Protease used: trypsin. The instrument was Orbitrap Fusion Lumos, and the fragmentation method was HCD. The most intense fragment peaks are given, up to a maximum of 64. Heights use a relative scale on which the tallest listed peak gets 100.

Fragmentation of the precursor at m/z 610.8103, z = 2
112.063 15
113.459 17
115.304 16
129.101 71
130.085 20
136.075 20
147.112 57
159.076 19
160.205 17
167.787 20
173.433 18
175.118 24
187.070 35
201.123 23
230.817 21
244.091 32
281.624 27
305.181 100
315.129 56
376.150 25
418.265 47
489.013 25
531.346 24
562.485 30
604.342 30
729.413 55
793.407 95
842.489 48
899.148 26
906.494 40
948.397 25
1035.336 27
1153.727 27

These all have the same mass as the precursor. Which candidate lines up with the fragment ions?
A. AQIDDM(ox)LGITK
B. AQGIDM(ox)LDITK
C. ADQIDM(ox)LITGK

Chosen: C (ADQIDM(ox)LITGK). Count of matched b and y ions: 4 for A, 1 for B and 8 for C.

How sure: 0.99
Interpreted peaks: y3 = 305.18, y7 = 793.41, y1-H2O = 129.10, y1 = 147.11, b3 = 315.13, y7-CH4SO = 729.41, y8-CH4SO = 842.49, y4 = 418.27, y8 = 906.49, b2 = 187.07, int. DQ = 244.09, int. IDM(ox) = 376.15, y5 = 531.35, y1-NH3 = 130.09, a2 = 159.08